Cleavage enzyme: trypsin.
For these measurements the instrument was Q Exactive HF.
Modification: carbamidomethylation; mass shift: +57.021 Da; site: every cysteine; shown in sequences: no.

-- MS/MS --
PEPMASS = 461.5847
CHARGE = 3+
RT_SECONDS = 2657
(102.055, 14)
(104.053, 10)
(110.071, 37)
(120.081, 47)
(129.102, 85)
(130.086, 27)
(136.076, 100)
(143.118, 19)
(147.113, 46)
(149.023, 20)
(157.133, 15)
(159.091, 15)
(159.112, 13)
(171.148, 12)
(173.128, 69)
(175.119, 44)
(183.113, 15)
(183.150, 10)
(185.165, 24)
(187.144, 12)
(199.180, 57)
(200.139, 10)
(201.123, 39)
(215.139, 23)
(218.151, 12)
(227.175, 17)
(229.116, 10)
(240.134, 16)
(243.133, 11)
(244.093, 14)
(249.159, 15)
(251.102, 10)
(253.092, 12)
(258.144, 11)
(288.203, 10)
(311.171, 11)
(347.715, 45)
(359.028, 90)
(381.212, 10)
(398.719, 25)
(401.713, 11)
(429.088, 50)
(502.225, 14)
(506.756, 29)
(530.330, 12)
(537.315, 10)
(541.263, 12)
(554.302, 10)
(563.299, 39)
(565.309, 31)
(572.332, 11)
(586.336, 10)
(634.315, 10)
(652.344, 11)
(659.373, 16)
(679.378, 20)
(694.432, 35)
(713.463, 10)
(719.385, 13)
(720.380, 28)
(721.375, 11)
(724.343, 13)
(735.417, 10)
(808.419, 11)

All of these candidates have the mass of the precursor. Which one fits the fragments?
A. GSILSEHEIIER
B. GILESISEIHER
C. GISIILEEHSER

A fits best. The number of matched b and y ions is 7 for A, 2 for B and 4 for C.

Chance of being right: 90%
Fragment ions: {"E immonium": 102.055, "H immonium": 110.071, "y1+": 175.119, "b3-H2O+": 240.134, "b3+": 258.144, "y6++": 398.719, "y8++": 506.756, "y4+": 530.330, "y9++": 563.299, "y5+": 659.373}